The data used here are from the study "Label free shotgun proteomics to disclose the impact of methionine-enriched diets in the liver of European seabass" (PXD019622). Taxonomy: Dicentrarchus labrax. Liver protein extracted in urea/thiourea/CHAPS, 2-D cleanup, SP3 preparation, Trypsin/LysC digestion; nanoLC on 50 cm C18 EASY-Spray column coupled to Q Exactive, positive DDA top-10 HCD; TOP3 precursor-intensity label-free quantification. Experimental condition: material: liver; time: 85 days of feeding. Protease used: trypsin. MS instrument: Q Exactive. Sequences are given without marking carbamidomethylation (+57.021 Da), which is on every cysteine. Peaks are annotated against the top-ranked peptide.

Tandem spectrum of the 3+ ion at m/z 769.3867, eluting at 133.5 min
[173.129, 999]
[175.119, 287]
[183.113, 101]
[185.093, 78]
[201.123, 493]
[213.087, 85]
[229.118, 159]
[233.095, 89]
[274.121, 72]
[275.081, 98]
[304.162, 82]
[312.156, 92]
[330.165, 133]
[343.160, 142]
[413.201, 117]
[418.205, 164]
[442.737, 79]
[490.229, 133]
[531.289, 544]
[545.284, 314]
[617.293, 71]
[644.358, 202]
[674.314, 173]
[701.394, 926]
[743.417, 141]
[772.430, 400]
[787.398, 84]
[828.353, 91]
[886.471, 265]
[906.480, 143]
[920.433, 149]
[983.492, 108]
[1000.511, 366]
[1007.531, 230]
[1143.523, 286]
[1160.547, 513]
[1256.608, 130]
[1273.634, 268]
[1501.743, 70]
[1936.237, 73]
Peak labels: 173.129 (a2), 175.119 (y1), 183.113 (b2-H2O), 201.123 (b2), 229.118 (internal VE), 274.121 (internal LC), 275.081 (internal CN), 304.162 (y2), 312.156 (b3-H2O), 330.165 (b3), 343.160 (internal GGID), 413.201 (b4-H2O), 418.205 (y3), 531.289 (y4), 617.293 (b6-H2O), 674.314 (b7-H2O), 701.394 (y6), 772.430 (y7), 787.398 (b8-H2O), 886.471 (y8), 920.433 (b9), 983.492 (y9-NH3), 1000.511 (y9), 1143.523 (y10-NH3), 1160.547 (y10), 1256.608 (y11-NH3), 1273.634 (y11), 1501.743 (y13)
Putative peptide: TVETFGGIDILCNNAGILNER
Est. probability: 99%
Alternatives: none in contention
Calculated mass: 2305.1372 Da
Intensity explained: 81%
Observed mass: 2305.138 Da
Order taken from the database: T1-V2, T4-I8, G16-I17